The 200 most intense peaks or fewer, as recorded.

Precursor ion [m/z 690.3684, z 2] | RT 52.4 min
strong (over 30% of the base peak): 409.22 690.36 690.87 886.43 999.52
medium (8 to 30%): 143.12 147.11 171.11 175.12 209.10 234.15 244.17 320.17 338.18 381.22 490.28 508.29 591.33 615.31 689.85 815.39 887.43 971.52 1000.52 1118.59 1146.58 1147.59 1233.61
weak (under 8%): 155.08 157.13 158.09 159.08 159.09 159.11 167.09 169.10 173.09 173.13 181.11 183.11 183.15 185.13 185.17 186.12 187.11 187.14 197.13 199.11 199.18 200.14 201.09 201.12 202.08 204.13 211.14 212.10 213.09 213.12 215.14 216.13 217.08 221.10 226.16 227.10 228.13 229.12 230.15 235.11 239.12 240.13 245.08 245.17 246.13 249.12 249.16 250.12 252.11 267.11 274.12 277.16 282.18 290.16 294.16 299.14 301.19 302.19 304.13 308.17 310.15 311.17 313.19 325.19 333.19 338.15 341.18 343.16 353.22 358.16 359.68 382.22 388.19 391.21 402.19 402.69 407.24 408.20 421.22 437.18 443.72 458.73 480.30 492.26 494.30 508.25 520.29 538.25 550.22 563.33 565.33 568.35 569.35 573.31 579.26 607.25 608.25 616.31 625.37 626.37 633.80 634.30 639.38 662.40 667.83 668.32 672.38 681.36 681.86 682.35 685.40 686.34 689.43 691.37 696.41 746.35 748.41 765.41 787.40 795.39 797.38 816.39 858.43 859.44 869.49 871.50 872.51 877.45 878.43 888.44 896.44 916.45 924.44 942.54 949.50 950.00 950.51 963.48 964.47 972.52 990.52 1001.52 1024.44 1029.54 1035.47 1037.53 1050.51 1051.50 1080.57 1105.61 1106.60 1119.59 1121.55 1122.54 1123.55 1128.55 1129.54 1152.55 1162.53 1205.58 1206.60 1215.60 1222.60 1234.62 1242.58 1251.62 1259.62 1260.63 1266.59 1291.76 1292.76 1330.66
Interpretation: RTLEDAEALFSK - probable, 90%
Mods: none
Elemental formula: C60H98N16O21
Bond coverage: 7 of 11
Order not fixed by the main ion series: R1-D5
Peaks accounted for:
| m/z | ion |
|---|---|
| 147.11 | y1 |
| 216.13 | y2-H2O |
| 234.15 | y2 |
| 358.16 | int. LED |
| 381.22 | y3 |
| 408.20 | b7++ |
| 443.72 | b8++ |
| 494.30 | y4 |
| 565.33 | y5 |
| 615.31 | b5 |
| 616.31 | b5 M+1 |
| 681.36 | precursor-H2O++ |
| 681.86 | precursor-H2O++ M+1 |
| 686.34 | b6 |
| 765.41 | y7 |
| 787.40 | a7 |
| 797.38 | b7-H2O |
| 815.39 | b7 |
| 816.39 | b7 M+1 |
| 886.43 | b8 |
| 887.43 | b8 M+1 |
| 888.44 | b8 M+2 |
| 971.52 | a9 |
| 972.52 | a9 M+1 |
| 999.52 | b9 |
| 1000.52 | b9 M+1 |
| 1001.52 | b9 M+2 |
| 1118.59 | a10 |
| 1119.59 | a10 M+1 |
| 1146.58 | b10 |
| 1147.59 | b10 M+1 |
| 1215.60 | b11-H2O |
| 1233.61 | b11 |
| 1234.62 | b11 M+1 |

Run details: For digestion, trypsin was used. How were the spectra acquired? On Orbitrap Fusion, using HCD.